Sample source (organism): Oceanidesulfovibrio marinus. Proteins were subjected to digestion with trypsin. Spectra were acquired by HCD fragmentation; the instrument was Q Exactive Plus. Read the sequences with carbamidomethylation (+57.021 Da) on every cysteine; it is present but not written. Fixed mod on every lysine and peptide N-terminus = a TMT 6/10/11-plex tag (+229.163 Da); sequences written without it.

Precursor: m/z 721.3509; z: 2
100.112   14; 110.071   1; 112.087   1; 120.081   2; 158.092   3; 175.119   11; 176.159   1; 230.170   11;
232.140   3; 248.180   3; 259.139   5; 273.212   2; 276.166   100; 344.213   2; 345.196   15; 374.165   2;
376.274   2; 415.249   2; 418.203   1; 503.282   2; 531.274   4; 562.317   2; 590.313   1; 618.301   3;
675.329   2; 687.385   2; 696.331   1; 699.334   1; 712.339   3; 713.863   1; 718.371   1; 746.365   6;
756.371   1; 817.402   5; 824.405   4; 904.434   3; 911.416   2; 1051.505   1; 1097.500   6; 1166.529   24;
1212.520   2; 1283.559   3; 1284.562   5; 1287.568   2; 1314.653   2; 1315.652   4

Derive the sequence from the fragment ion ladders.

The precursor ion (m/z 721.3509, charge 2+) has a neutral mass of 1440.687 Da.

Here is the y series, read from the C-terminus and starting from water plus a proton (19.018):
y1 175.119: +156.101 = R
y2 276.166: +101.047 = T
y? 696.331: +420.165 = a gap, left open
y? 911.416: +215.085 = a gap consistent with N + T, or Q + S
y? 1097.500: +186.084 = W
Between the last y ion and the whole peptide (MH+): 344.19 = D with the terminal +229.16

b series, N-terminal residue first, counted from a proton (1.007):
b1 345.196: +344.189 = D with the terminal +229.16
b2 531.274: +186.078 = W
b3 618.301: +87.027 = S
b4 675.329: +57.028 = G
b5 746.365: +71.036 = A
b6 817.402: +71.037 = A
b7 904.434: +87.032 = S
b8 1051.505: +147.071 = F
b9 1166.529: +115.024 = D
MH+ minus water minus the last b ion: 257.15 = a gap consistent with R + T

Assigned peptide DWSGAASFDTR, theoretical mass 1440.684 Da.

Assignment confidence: 99%
Peak assignments:
* 175.119 = y1
* 276.166 = y2
* 696.331 = y6
* 911.416 = y9
* 1097.500 = y10
* 345.196 = b1
* 531.274 = b2
* 618.301 = b3
* 675.329 = b4
* 746.365 = b5
* 817.402 = b6
* 904.434 = b7
* 1051.505 = b8
* 1166.529 = b9
* 158.092 = y1-NH3
* 259.139 = y2-NH3
* 374.165 = y3-NH3
* 503.282 = a2
* 590.313 = a3
* 718.371 = a5
* 712.339 = precursor-H2O(2+)
* 112.087 = Imm-R-NH3
* 120.081 = Imm-F
* 230.170 = intact tag